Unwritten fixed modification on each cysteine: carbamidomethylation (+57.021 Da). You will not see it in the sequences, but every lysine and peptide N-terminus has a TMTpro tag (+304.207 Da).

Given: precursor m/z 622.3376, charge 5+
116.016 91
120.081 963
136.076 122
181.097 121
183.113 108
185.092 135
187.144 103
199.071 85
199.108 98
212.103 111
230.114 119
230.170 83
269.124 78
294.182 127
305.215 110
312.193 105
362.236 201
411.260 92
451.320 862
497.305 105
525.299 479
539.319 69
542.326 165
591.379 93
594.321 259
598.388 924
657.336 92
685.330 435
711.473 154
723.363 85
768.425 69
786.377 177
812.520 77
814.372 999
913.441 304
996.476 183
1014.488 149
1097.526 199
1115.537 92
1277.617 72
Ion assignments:
m/z 451.320: y1
m/z 598.388: y2
m/z 711.473: y3
m/z 812.520: y4
m/z 362.236: b1
m/z 525.299: b2
m/z 685.330: b3
m/z 814.372: b4
m/z 913.441: b5
m/z 1014.488: b6
m/z 1115.537: b7
m/z 996.476: b6-H2O
m/z 1097.526: b7-H2O
m/z 497.305: a2
m/z 657.336: a3
m/z 786.377: a4
m/z 181.097: internal-TP-H2O
m/z 199.108: internal-TP
m/z 212.103: internal-QT-H2O
m/z 230.114: internal-QT
m/z 294.182: internal-PTL-H2O
m/z 312.193: internal-PTL
m/z 411.260: internal-PTLV
m/z 539.319: internal-PTLVQ
m/z 120.081: immonium F
m/z 136.076: immonium Y
m/z 305.215: cleaved tag
Possible peptides:
1. GYCEVTTPTLVQTQVEGGATLFK [confident, 99%]
Modifications: only the fixed ones
Theoretical neutral mass: 3106.6506 Da
Precursor mass error: +0.3 ppm
Matched intensity: 84%
Order not shown by the fragments: P8-A19

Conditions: Taxonomy: Rattus norvegicus. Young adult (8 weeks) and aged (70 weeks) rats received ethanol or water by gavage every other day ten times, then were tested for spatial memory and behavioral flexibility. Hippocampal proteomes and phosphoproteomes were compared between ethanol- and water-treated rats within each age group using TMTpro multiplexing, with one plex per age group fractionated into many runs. The sample: material: hippocampus; time: aged (70 weeks old at start); tmt mix: ethanol gavage and water gavage rats; fraction: 4. Protease for the digest: trypsin. Run on Q Exactive HF.